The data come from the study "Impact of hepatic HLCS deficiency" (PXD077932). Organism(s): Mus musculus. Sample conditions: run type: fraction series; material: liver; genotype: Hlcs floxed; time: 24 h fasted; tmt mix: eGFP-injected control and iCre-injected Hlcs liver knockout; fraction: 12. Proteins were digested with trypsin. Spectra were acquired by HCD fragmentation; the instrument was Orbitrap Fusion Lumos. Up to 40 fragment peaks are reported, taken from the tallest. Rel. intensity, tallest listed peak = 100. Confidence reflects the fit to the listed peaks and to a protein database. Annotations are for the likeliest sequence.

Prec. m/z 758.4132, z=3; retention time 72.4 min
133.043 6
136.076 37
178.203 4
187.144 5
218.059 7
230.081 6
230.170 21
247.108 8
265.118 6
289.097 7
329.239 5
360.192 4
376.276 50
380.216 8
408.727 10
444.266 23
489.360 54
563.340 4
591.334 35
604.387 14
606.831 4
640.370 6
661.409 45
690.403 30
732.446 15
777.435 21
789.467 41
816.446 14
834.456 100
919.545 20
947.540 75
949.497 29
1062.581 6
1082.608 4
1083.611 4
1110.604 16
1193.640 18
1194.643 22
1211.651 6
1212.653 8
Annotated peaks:
y1 +K(+229.16)	376.276
y2 +I	489.360
y3 +D	604.387
y4 +G	661.409
y5 +A	732.446
y6 +G	789.467
y7 +C(+57.02)	949.497
y8 +L	1062.581
b1 +(+229.16)-V	329.239
b2 +D	444.266
b3 +F	591.334
b4 +V	690.403
b5 +S	777.435
b6 +G	834.456
b7 +L	947.540
b8 +Y	1110.604
b9 +T	1211.651
b6-H2O	816.446
b9-H2O	1193.640
a3	563.340
a7	919.545
a8	1082.608
internal C(+57.02)G	218.059
internal YT-H2O	247.108
internal YT	265.118
internal C(+57.02)GA	289.097
immonium C(cam)	133.043
immonium Y	136.076
cleaved tag	230.170
a8 M+1	1083.611
b9-H2O M+1	1194.643
b9 M+1	1212.653
Candidate: (+229.16)-VDFVSGLYTLC(+57.02)GAGDIK(+229.16) [0.99]
Mods: a TMT 6/10/11-plex tag on the N-terminus, carbamidomethylation on C11 and a TMT 6/10/11-plex tag on K17 | Molecular formula: C97[13C]8H167N21[15N]2O30S | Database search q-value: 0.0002 | Protein: Homogentisate 1,2-dioxygenase (Hgd, O09173) | Protein positions: 110-126 | Observed mass: 2272.218 Da | Residues the ladder does not order: none